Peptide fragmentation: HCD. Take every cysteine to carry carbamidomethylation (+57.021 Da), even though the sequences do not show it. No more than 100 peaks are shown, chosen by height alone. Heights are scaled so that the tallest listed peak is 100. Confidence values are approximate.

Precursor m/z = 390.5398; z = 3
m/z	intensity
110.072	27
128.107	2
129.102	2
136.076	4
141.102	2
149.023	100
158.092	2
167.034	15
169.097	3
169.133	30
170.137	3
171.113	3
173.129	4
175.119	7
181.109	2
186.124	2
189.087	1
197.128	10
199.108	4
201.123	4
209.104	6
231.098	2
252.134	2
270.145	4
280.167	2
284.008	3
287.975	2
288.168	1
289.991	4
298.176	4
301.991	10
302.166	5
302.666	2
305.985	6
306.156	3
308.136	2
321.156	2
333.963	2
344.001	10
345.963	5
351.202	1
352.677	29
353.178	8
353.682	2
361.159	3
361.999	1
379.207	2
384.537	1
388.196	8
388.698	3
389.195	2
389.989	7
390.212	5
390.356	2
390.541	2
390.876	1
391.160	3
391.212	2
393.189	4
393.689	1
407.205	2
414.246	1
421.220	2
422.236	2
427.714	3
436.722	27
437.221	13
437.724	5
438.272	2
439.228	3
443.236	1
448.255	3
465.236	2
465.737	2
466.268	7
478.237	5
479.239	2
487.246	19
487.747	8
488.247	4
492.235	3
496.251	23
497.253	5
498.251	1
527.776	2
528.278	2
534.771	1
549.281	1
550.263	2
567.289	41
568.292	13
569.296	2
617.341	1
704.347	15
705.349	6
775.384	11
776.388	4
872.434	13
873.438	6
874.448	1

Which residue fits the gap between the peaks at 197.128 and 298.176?
For a gap of 101.048, the match is threonine (T), with residue mass 101.048.

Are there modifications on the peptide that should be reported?
Nope.

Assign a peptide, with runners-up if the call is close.
1) PVTPAHAGTYR (very strong)

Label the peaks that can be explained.
110.072 -> immonium H | 136.076 -> immonium Y | 141.102 -> PA-CO internal | 158.092 -> y1-NH3 | 169.097 -> PA internal | 169.133 -> a2 | 170.137 -> a2 13C | 171.113 -> TP-CO internal | 173.129 -> VT-CO internal | 175.119 -> y1 | 181.109 -> AH-CO internal | 197.128 -> b2 | 199.108 -> TP internal | 201.123 -> VT internal | 209.104 -> AH internal | 252.134 -> TPA-H2O internal | 270.145 -> TPA internal | 280.167 -> b3-H2O | 298.176 -> b3 | 302.166 -> b6^2 | 302.666 -> b6^2 13C | 306.156 -> PAH internal | 321.156 -> y2-NH3 | 352.677 -> y6^2 | 353.178 -> y6^2 13C | 353.682 -> y6^2 13C2 | 384.537 -> precursor-H2O^3 | 388.196 -> y7^2 | 388.698 -> y7^2 13C | 390.541 -> precursor^3 | 390.876 -> precursor^3 13C | 391.212 -> precursor^3 13C2 | 407.205 -> TPAH internal | 421.220 -> y3-H2O | 427.714 -> y8-H2O^2 | 436.722 -> y8^2 | 437.221 -> y8^2 13C | 437.724 -> y8^2 13C2 | 438.272 -> a5 | 439.228 -> y3 | 448.255 -> b5-H2O | 466.268 -> b5 | 478.237 -> y4-H2O | 479.239 -> y4-H2O 13C | 487.246 -> y9^2 | 487.747 -> y9^2 13C | 488.247 -> y9^2 13C2 | 496.251 -> y4 | 497.253 -> y4 13C | 527.776 -> y10-H2O^2 | 528.278 -> y10-H2O^2 13C | 549.281 -> y5-H2O | 550.263 -> y5-NH3 | 567.289 -> y5 | 568.292 -> y5 13C | 569.296 -> y5 13C2 | 704.347 -> y6 | 705.349 -> y6 13C | 775.384 -> y7 | 776.388 -> y7 13C | 872.434 -> y8 | 873.438 -> y8 13C | 874.448 -> y8 13C2

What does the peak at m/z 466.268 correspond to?
The ion at m/z 466.268 is b5, corresponding to the first 5 residues (PVTPA), charge 1+.